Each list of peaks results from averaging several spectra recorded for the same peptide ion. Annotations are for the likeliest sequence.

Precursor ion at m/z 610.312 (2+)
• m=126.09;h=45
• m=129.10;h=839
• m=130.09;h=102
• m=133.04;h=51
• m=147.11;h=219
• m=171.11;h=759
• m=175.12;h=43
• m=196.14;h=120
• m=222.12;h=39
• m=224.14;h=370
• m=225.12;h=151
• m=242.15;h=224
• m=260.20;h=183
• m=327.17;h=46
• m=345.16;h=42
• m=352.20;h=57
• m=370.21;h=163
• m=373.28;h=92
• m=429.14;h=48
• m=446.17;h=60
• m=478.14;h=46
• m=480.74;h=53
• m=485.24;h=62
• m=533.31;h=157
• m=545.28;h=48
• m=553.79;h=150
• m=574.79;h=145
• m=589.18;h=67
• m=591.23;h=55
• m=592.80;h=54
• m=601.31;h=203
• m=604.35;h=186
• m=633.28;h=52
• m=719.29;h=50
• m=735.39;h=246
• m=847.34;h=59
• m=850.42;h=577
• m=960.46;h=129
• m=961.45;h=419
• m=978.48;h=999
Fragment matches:
y1-18: 129.10
y1-17: 130.09
imm(C(cam)): 133.04
y1: 147.11
b2-18: 224.14
b2-17: 225.12
b2: 242.15
y2: 260.20
AC[+57.0215]L internal: 345.16
b3-18: 352.20
b3: 370.21
y3: 373.28
QDMA internal: 446.17
DMAC[+57.0215] internal: 478.14
y8-18(2+): 480.74
b4: 485.24
y4: 533.31
y9-17(2+): 545.28
y9(2+): 553.79
p-18(2+): 601.31
y5: 604.35
y6: 735.39
b7: 847.34
y7: 850.42
y8-17: 961.45
y8: 978.48
Top hit: [+42.0106]-AKQDMAC[+57.0215]LLK
Confidence: 0.99
Modified residues: acetylation on the N-terminus and carbamidomethylation on C7 | Calculated monoisotopic mass: 1218.6101 Da | Explained intensity: 78% | Order not shown by the fragments: none

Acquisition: The sample was prepared from Homo sapiens. The data were collected using HCD fragmentation.